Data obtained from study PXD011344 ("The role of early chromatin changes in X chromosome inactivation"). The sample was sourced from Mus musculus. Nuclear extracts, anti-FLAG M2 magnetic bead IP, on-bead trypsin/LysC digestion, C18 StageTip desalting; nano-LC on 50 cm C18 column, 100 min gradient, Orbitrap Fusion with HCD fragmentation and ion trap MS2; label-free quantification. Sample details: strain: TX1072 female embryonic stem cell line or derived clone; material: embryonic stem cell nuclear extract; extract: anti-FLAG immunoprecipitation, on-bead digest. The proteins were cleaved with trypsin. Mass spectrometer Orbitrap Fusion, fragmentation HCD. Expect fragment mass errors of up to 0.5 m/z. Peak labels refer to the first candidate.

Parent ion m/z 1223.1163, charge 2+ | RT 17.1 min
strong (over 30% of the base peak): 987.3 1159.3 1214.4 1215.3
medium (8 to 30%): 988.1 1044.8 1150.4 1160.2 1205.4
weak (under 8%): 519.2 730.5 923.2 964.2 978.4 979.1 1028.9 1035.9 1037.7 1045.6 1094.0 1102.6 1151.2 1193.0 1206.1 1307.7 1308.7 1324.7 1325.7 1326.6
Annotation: 1214.4 precursor-H2O++, 987.3 y17++, 1044.8 y18++ or b9, 1150.4 b20++, 964.2 b17++, 730.5 b6, 519.2 y4
Peptide call: ELDDTRASREEILAQAKENEK
Confidence in the match: 90%
Calculated monoisotopic mass: 2444.2143 Da | Explained intensity: 48% | Bonds covered: 4 of 20 | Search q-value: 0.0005 | Protein match: Myosin-9 (Myh9, Q8VDD5) | Protein's organism: Mus musculus | Order taken from the database: E1-D4, T5-R6, A7-K17, E18-E20